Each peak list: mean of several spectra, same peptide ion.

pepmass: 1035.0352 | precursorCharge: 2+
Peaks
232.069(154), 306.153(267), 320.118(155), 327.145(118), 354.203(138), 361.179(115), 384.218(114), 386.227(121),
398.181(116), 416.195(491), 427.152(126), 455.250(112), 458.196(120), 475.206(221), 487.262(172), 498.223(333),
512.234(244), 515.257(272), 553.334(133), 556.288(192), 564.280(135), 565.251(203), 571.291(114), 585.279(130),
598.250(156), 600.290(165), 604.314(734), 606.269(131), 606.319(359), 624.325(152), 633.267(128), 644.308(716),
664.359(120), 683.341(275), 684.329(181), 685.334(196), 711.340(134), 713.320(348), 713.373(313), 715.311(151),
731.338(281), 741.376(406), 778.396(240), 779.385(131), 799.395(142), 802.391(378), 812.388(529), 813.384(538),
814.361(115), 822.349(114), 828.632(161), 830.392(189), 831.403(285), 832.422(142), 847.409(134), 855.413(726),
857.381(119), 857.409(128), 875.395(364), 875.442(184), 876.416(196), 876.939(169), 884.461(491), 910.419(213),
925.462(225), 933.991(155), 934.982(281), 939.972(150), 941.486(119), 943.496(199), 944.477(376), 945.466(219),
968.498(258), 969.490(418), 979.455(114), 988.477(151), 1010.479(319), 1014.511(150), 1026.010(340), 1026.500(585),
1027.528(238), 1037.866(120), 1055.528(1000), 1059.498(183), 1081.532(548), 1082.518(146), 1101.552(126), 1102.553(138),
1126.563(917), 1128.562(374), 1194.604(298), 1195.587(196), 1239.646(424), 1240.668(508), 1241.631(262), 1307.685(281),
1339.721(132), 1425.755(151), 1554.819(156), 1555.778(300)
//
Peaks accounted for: y2 +MR 306.15; y6 604.31; y7 +H 741.38; y8 +N 855.41; y9 +I 968.50; y10 +S 1055.53; y11 +A 1126.56; y12 +I 1239.65; y14 +SV 1425.76; y14++ 713.37; y15 +E 1554.82; y17++ +NV 884.46; y18++ +V 933.99; y19++ +A 969.49; b4 416.20; b5 +V 515.26; b6 +E 644.31; b7 +S 731.34; b8 +V 830.39; b9 +I 943.50; b10 +A 1014.51; b11 +S 1101.55; y17-H2O++ 875.44; b4-H2O 398.18; b5-NH3 498.22; b7-H2O 713.32; b8-H2O 812.39; b8-NH3 813.38; b9-H2O 925.46; a5 487.26; precursor-H2O++ 1026.01; precursor-NH3++ 1026.50; internal AVNV 384.22; b11 13C 1102.55; y12 13C 1240.67
Top hit: MAVNVESVIASINHAGAVMR, 0.99
PTMs: none
Order not shown by the fragments: A15-V18, M19-R20

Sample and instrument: The specimen is from Zea mays. Tandem mass spectra were obtained by CID.